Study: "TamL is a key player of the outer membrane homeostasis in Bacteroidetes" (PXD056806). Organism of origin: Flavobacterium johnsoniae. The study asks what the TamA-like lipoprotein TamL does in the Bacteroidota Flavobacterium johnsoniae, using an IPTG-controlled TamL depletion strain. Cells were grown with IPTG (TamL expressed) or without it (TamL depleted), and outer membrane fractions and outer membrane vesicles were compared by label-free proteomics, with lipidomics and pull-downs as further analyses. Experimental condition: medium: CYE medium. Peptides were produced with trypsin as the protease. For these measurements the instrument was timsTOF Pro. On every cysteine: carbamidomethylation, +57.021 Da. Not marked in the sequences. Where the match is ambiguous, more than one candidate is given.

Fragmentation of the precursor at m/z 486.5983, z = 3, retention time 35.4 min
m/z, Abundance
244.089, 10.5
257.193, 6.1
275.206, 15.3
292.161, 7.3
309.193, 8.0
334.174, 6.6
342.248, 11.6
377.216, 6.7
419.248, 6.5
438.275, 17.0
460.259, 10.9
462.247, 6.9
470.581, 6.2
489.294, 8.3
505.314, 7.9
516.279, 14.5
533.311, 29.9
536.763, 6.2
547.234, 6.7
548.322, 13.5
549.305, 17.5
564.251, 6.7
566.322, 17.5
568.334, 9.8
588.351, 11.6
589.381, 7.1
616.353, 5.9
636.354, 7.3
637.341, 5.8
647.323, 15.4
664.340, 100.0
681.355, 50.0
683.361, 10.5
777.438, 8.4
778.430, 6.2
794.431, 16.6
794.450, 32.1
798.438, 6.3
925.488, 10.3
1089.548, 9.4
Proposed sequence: KAGLYMIDQYKK (confidence 0.99)
Mods: none | Bond coverage: 6 of 11 | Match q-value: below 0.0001 | Observed mass: 1456.773 Da | Order taken from the database: K1-Y5
Peak annotations:
275.206	y2
438.275	y3
566.322	y4
681.355	y5
794.450	y6
925.488	y7
533.311	b5
664.340	b6
777.438	b7
548.322	y4-H2O
549.305	y4-NH3
516.279	b5-NH3
647.323	b6-NH3
505.314	a5
636.354	a6